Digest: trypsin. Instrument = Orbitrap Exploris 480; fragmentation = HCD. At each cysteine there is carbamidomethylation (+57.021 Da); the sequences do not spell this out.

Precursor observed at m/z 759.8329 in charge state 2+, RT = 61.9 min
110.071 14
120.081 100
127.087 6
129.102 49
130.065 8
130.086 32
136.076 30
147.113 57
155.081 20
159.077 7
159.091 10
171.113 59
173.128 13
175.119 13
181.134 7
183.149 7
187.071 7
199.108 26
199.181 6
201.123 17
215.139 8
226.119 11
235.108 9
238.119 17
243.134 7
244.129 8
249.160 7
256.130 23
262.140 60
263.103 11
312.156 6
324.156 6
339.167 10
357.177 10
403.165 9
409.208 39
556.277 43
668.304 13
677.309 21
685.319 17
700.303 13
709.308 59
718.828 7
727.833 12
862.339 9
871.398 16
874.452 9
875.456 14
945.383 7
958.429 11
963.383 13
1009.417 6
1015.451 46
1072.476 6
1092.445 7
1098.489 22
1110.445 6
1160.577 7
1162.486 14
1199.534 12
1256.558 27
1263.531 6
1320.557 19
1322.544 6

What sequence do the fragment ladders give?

With a charge of 2+, the precursor at m/z 759.8329 amounts to 1517.651 Da as a neutral molecule.

Series: y; read from: C-terminus; start: water plus a proton (19.018):
y1 147.113: +128.095 = K
y2 262.140: +115.027 = D
y3 409.208: +147.068 = F
y4 556.277: +147.069 = F
y5 685.319: +129.042 = E
y6 871.398: +186.079 = W
y7 958.429: +87.031 = S
y8 1015.451: +57.022 = G
y9 1162.486: +147.035 = M(+15.99)
y10 1263.531: +101.045 = T
y11 1320.557: +57.026 = G
Last y ion to whole peptide (MH+): 198.10 = tentatively P + T, order unknown

Here is the b series, read from the N-terminus and starting from a proton (1.007):
b2 199.108: +198.101 = tentatively P + T, order unknown
b3 256.130: +57.022 = G
b4 357.177: +101.047 = T
b(n) 963.383: +606.206 = a gap of unknown composition

From these steps alone: <198.101>GTM(ox)GSWEFFDK.

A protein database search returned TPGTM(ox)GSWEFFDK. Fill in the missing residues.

Gap 198.101 -> TP (198.100)
Its calculated mass is 1517.650 Da, and the precursor gives 1517.651.

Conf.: 99%
Fragment annotation: 120.08 = imm. F; 127.09 = int. PG-CO; 129.10 = y1-H2O; 130.09 = y1-NH3; 147.11 = y1; 155.08 = int. PG; 159.08 = int. GT; 159.09 = imm. W; 171.11 = a2; 199.11 = b2; 235.11 = int. FD-CO; 238.12 = b3-H2O; 244.13 = y2-H2O; 256.13 = b3; 262.14 = y2; 263.10 = int. FD; 339.17 = b4-H2O; 357.18 = b4; 403.17 = int. PGTM(ox); 409.21 = y3; 556.28 = y4; 677.31 = y12-CH4SO^2; 685.32 = y5; 700.30 = y12-H2O^2; 709.31 = y12^2; 727.83 = precursor-CH4SO^2; 871.40 = y6; 945.38 = b9-H2O; 958.43 = y7; 963.38 = b9; 1015.45 = y8; 1092.45 = b10-H2O; 1098.49 = y9-CH4SO; 1162.49 = y9; 1199.53 = y10-CH4SO; 1256.56 = y11-CH4SO; 1263.53 = y10; 1320.56 = y11